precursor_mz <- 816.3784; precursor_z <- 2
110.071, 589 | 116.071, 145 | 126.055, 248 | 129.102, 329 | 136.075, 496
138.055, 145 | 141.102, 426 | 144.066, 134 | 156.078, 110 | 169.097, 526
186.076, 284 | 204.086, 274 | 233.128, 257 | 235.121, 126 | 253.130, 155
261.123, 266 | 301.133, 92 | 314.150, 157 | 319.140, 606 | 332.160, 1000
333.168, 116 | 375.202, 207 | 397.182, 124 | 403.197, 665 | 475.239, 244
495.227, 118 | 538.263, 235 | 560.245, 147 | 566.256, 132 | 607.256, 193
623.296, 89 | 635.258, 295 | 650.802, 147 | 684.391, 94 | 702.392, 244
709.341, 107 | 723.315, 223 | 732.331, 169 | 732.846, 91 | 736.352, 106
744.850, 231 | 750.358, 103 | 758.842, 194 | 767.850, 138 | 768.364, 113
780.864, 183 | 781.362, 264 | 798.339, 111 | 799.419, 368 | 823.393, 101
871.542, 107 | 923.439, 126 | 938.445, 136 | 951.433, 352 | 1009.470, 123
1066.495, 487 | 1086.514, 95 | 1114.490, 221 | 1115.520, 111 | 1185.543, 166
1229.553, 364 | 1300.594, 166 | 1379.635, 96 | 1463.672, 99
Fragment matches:
332.16: b3
403.20: b4
110.07: imm. H
169.10: b2
136.08: imm. Y
1066.50: y10
141.10: a2
1229.55: y11
261.12: int(PY)
781.36: b8
233.13: int(PY-CO)
538.26: a5
723.32: y6
375.20: a4
758.84: b14++
780.86: y14++
732.33: y13++
1300.59: y12
314.15: b3-H2O
253.13: y2
560.25: y5
650.80: y12++
116.07: y1
938.45: y8
566.26: b5
235.12: y2-H2O
397.18: y4
1009.47: y9
1463.67: y13
1379.64: b13
Peptide candidates:
1) APYAYGASKYYGSHP (99%)
Monoisotopic mass: 1630.7416 Da | Explained intensity: 57% | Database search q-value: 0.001 | Source protein: Cuticle protein 12.5-like isoform X1 (LOC103514025, A0A1S3D9B9) | Location: 183-197 | Stretches of unproven order: G12-S13

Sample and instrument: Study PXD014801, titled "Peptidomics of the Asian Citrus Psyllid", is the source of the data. The sample analysed here came from Diaphorina citri. The analysis was done without digesting the sample with a protease. Instrument = Orbitrap Fusion Lumos.